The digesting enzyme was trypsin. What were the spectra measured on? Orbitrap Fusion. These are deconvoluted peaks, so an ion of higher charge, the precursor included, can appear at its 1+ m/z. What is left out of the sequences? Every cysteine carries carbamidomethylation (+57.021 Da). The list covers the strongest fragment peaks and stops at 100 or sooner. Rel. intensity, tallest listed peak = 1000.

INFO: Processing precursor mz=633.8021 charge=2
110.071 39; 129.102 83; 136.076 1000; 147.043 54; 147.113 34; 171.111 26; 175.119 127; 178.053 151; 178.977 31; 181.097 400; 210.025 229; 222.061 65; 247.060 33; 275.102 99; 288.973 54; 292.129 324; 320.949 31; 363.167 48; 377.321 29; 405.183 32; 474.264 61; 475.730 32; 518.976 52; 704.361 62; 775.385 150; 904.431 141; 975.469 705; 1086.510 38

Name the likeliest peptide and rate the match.
YQAEATEAVER
Probability correct: 0.99

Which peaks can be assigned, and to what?
y1 = 175.12, y4 = 474.26, y6 = 704.36, y7 = 775.39, y8 = 904.43, y9 = 975.47, b2 = 292.13, b3 = 363.17, y10-17 = 1086.51, b2-17 = 275.10, int(AV) = 171.11, imm. Y = 136.08

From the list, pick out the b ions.
b2 and b3.

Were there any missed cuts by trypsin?
No missed sites.

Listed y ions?
y1, y4, y6, y7, y8 and y9.

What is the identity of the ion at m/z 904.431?
Peak at m/z 904.431, assigned y8: the last 8 residues (EATEAVER), charge 1+.